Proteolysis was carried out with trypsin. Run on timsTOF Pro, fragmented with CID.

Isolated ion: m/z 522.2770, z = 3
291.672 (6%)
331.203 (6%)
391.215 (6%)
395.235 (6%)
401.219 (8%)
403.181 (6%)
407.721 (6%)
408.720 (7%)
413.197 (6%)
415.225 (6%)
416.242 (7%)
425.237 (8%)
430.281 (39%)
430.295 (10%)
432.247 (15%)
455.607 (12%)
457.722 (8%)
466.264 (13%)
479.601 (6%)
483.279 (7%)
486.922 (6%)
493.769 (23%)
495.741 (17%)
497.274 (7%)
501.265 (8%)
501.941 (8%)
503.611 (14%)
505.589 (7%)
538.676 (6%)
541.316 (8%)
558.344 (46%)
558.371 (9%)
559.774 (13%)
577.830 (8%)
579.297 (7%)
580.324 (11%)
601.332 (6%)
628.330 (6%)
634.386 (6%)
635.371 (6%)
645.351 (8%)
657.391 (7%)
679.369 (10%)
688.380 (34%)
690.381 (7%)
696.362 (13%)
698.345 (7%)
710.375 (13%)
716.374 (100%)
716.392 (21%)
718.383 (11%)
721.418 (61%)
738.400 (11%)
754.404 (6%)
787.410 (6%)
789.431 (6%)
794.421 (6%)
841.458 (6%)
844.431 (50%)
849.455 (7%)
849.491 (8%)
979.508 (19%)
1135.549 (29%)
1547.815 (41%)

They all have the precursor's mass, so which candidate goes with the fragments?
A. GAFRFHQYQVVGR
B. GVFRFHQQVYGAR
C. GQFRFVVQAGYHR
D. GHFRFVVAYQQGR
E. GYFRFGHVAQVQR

A - GAFRFHQYQVVGR.

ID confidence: 0.99
Marked peaks: y3 (331.203), FHQ internal (413.197), y7++ (425.237), y4 (430.281), b4 (432.247), y8++ (493.769), b8-NH3++ (495.741), y5-NH3 (541.316), y5 (558.344), b9-NH3++ (559.774), b5 (579.297), y10++ (645.351), b6-H2O (698.345), y11-NH3++ (710.375), b6 (716.374), y6 (721.418), y12++ (754.404), b7 (844.431), y7 (849.455), b9 (1135.549)